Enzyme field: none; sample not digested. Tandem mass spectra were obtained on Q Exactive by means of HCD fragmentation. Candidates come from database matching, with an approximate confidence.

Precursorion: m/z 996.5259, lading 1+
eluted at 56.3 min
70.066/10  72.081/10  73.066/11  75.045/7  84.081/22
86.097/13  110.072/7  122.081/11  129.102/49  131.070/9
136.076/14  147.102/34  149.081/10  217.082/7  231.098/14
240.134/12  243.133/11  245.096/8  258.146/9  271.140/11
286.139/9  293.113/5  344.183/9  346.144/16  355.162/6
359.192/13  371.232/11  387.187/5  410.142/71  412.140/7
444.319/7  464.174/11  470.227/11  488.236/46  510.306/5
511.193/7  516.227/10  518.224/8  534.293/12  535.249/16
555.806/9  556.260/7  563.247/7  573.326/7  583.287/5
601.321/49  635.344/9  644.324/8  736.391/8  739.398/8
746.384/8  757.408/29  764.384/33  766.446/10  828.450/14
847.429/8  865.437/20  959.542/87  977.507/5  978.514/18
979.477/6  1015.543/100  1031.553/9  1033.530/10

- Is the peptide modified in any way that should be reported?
  No, nothing to report.

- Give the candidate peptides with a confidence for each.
  TEKEIYTL (0.99)

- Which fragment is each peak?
  * 84.081 = immonium K-NH3
* 86.097 = immonium L/I
* 136.076 = immonium Y
* 231.098 = b2
* 359.192 = b3
* 371.232 = internal KEI
* 387.187 = internal EKE
* 470.227 = b4-H2O
* 488.236 = b4
* 534.293 = internal KEIY
* 573.326 = a5
* 601.321 = b5
* 736.391 = a6
* 764.384 = b6
* 847.429 = b7-H2O
* 865.437 = b7
* 978.514 = precursor-H2O

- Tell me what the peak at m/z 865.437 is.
  m/z 865.437, ion b7, the first 7 residues (TEKEIYT), charge 1+.

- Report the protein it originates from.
  tRNA:m(4)X modification enzyme TRM13 homolog (TRMT13, Q9NUP7), residues 304 to 311.

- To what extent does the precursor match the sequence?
  The mass error is +1.1 ppm, as the calculated m/z is 996.5248.

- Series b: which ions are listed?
  b2, b3, b4, b5, b6 and b7.